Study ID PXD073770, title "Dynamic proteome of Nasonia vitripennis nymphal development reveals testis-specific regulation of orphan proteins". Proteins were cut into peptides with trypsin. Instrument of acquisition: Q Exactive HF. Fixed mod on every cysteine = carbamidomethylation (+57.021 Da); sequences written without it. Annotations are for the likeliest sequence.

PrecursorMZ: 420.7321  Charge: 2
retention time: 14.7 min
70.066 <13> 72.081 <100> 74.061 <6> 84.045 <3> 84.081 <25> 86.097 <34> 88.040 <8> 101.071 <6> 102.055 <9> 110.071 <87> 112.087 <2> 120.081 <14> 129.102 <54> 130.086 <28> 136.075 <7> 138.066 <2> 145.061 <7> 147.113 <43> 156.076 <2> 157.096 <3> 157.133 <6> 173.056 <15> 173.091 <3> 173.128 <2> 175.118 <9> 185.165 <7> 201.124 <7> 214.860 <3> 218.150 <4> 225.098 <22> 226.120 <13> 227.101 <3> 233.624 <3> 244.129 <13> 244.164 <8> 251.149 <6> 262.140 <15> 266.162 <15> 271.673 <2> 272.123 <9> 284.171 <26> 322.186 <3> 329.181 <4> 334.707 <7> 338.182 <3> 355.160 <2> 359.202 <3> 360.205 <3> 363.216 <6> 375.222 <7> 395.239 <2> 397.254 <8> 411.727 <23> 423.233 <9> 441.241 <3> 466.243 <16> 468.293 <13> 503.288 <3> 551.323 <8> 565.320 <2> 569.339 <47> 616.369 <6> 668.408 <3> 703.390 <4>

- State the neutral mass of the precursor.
  A neutral mass of 839.450 Da follows from (m/z − 1.00728) × 2.

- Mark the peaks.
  [(147.11, "y1 +K"), (262.14, "y2 +D"), (375.22, "y3 +I"), (503.29, "y4 +Q"), (616.37, "y5 +L"), (703.39, "y6 +S"), (225.10, "b2 +HS"), (338.18, "b3 +L"), (466.24, "b4 +Q"), (233.62, "b4(2+)"), (129.10, "y1-H2O"), (130.09, "y1-NH3"), (244.13, "y2-H2O"), (411.73, "prec-H2O(2+)"), (329.18, "int. SLQ"), (84.05, "Q-NH3 immonium"), (84.08, "K-NH3 immonium"), (86.10, "L/I immonium"), (88.04, "D immonium"), (101.07, "Q immonium"), (110.07, "H immonium")]

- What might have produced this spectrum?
  HSLQIDK
Posterior probability: 0.95
Likely co-fragmented peptide: DGVTAIHK, 2+, precursor 420.73. Ions: b2 173.06, b3 272.12, y2 284.17, y3 397.25, y4 468.29, y5 569.34, y6 668.41